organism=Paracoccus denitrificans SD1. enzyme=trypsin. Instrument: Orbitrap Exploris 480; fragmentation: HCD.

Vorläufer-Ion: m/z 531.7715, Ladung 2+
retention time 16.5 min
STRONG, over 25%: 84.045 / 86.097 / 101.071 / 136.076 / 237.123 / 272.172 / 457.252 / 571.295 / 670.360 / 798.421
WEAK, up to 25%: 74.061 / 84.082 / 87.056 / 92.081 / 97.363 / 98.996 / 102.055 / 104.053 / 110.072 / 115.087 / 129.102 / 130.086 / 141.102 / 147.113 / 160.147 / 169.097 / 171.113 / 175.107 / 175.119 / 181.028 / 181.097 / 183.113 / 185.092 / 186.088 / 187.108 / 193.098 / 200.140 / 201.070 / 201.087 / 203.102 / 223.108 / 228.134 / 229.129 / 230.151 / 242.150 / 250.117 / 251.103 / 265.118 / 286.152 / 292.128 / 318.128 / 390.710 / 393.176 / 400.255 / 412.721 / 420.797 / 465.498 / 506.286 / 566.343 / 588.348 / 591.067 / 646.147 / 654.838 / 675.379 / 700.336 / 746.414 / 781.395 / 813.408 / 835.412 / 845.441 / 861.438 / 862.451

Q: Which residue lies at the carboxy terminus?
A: Arginine [R].

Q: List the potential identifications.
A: TYQVNPANR
Match probability: 99%

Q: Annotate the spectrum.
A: 175.119 y1 | 457.252 y4 | 229.129 y4^2 | 571.295 y5 | 286.152 y5^2 | 670.360 y6 | 798.421 y7 | 265.118 b2 | 393.176 b3 | 781.395 y7-NH3 | 74.061 a1 | 237.123 a2 | 141.102 PA-CO internal | 169.097 PA internal | 186.088 AN internal | 200.140 QV-CO internal | 228.134 QV internal | 292.128 YQ internal | 84.045 imm Q-NH3 | 87.056 imm N | 101.071 imm Q | 136.076 imm Y

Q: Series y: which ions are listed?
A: y1, y4, y5, y6 and y7.

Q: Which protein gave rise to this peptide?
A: Delta-aminolevulinic acid dehydratase (Pden_3809, A1B8N1), residues 203 to 211.

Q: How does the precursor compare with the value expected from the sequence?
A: We calculate m/z 531.7700, so the error is +2.9 ppm.